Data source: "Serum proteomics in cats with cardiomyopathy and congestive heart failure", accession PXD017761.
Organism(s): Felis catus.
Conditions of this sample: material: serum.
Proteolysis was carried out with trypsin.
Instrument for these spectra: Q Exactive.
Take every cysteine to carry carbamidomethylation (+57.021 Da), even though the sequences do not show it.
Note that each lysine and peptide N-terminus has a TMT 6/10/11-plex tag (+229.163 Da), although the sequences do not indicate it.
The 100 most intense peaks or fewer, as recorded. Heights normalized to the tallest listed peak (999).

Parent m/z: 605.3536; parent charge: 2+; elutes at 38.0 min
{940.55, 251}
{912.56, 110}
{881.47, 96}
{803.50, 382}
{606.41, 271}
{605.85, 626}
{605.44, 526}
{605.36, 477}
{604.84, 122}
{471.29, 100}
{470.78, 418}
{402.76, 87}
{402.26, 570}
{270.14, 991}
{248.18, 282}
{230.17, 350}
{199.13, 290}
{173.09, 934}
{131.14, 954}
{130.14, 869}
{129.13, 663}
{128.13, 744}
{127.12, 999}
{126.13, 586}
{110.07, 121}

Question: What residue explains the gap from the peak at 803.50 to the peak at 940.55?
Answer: A gap of 137.05 fits histidine (H), residue mass 137.06.

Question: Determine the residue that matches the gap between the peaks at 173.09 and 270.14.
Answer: The peaks are 97.05 apart, matching proline (P) with residue mass 97.05.

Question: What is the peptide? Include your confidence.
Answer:
#1 KTDHPPG [probable, 95%]

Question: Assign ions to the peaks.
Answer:
110.07,imm. H
126.13,tag reporter
127.12,tag reporter
128.13,tag reporter
129.13,tag reporter
130.14,tag reporter
131.14,tag reporter
173.09,y2
230.17,whole tag
270.14,y3
470.78,b4 2+
471.29,b4 2+ 13C
605.36,prec 2+
803.50,b3
912.56,a4
940.55,b4

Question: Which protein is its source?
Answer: Ig-like domain-containing protein (A0ABI7Y1J8), residues 236 to 242 (other genes whose proteins hold it: 14).